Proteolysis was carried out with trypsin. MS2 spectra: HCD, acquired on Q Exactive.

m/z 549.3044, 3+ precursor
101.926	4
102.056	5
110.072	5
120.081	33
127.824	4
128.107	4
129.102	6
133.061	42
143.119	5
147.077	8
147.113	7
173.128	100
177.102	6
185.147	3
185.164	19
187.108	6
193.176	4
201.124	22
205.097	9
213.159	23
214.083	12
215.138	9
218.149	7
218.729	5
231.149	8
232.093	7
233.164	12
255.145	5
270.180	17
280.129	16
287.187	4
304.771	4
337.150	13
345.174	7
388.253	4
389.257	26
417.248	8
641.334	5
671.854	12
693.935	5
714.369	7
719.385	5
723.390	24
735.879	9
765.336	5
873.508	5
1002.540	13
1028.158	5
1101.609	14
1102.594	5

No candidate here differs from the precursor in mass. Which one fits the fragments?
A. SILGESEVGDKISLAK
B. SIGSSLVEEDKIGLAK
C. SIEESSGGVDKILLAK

B, SIGSSLVEEDKIGLAK.

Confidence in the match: 0.99
Peak identities: 173.128 (a(2)); 723.390 (y(14)^2+); 201.124 (b(2)); 1101.609 (y(10)); 1002.540 (y(9)); 214.083 (int(GSS-18)); 147.113 (y(1)); 232.093 (int(GSS)); 345.174 (b(4)); 218.149 (y(2)); 129.102 (y(1)-18); 873.508 (y(8)); 102.056 (imm. E); 388.253 (y(4))